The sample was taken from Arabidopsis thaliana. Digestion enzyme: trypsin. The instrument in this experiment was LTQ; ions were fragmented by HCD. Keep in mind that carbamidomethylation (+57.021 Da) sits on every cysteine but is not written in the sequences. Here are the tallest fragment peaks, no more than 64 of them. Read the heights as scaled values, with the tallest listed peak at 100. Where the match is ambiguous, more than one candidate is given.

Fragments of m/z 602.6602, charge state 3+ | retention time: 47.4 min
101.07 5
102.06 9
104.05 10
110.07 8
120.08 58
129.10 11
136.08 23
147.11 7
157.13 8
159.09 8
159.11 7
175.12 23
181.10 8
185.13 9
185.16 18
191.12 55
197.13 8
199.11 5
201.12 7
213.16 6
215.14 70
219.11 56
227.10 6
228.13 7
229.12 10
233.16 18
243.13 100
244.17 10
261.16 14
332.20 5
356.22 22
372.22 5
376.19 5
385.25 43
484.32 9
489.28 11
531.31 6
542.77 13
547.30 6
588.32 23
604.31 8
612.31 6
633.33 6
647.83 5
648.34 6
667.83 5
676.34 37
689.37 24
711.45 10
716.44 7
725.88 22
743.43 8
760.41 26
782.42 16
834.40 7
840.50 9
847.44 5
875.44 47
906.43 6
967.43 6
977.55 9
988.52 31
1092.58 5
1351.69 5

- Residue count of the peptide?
  Length: 16 residues.

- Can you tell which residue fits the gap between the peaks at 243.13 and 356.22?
  Taking the difference yields 113.09, in agreement with leucine or isoleucine (L/I), residue mass 113.08.

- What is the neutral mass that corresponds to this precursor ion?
  Using (m/z − 1.00728) × 3, the mass is 1804.959 Da.

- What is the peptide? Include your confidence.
  IELVGAMDHENLVPLR
Assignment confidence: 99%

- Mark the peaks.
  102.06 is Imm-E, 104.05 is Imm-M, 110.07 is Imm-H, 175.12 is y1, 185.16 is internal LV-CO, 197.13 is internal VP, 213.16 is internal LV, 215.14 is a2, 228.13 is internal NL, 243.13 is b2, 356.22 is b3, 385.25 is y3, 484.32 is y4, 489.28 is y8++, 612.31 is y10++, 647.83 is y11++, 648.34 is y11++ isotope, 667.83 is y12-NH3++, 676.34 is y12++, 711.45 is y6, 725.88 is y13++, 782.42 is y14++, 840.50 is y7, 977.55 is y8, 1092.58 is y9, 1351.69 is y12

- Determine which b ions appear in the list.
  b2 and b3.

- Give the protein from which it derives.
  Probable inactive receptor kinase At1g48480 (RKL1, Q9LP77), residues 415 to 430 (shared; other genes: 2).